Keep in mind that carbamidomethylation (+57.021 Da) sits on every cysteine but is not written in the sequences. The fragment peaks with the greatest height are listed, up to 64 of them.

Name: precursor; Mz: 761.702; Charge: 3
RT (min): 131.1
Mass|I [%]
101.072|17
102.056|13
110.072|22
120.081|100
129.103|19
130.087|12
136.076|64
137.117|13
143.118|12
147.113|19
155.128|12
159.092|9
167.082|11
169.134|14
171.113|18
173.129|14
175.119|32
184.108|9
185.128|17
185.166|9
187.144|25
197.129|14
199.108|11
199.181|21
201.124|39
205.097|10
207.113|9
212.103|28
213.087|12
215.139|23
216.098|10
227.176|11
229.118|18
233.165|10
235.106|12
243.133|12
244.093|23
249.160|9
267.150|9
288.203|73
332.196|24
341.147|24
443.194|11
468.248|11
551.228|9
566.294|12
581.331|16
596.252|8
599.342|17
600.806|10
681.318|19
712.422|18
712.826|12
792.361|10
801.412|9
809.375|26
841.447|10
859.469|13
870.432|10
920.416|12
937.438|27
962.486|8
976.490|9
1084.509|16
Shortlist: {"TPVSTIIM[+15.9949]PNEFQQDYDIR": 0.99}
Theoretical neutral mass: 2282.0889 Da
Protein: Lymphocyte antigen 75 (LY75, O60449)
Protein positions: 732-750
Species: Homo sapiens
Stretches of unproven order: T1-P2, V3-I6, P9-E11, Y16-D17
Peak annotations: 101.072 [imm. Q]; 102.056 [imm. E]; 120.081 [imm. F]; 136.076 [imm. Y]; 169.134 [internal PV-CO]; 171.113 [a2]; 175.119 [y1]; 184.108 [internal PN-CO]; 187.144 [internal TI-CO]; 197.129 [internal PV]; 199.108 [b2]; 199.181 [internal II-CO]; 201.124 [internal DI-CO]; 212.103 [internal PN]; 215.139 [internal TI]; 216.098 [internal NE-CO]; 227.176 [internal II]; 229.118 [internal DI]; 244.093 [internal NE]; 288.203 [y2]; 341.147 [internal PNE]; 468.248 [b5-H2O]; 566.294 [y4]; 581.331 [b6-H2O]; 599.342 [b6]; 681.318 [y5]; 712.422 [b7]; 712.826 [y11(2+)]; 809.375 [y6]; 841.447 [b8-H2O]; 920.416 [y7-NH3]; 937.438 [y7]; 1084.509 [y8]

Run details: Sample organism: Homo sapiens. The sample: material: formalin-fixed paraffin-embedded tumor tissue; clinical group: diffuse large B-cell lymphoma; mixed: patient tumor and super-SILAC cell line standard; extract: tryptic peptides, strong anion exchange fractionation. The protein sample was treated with trypsin for digestion. Frag. method: HCD.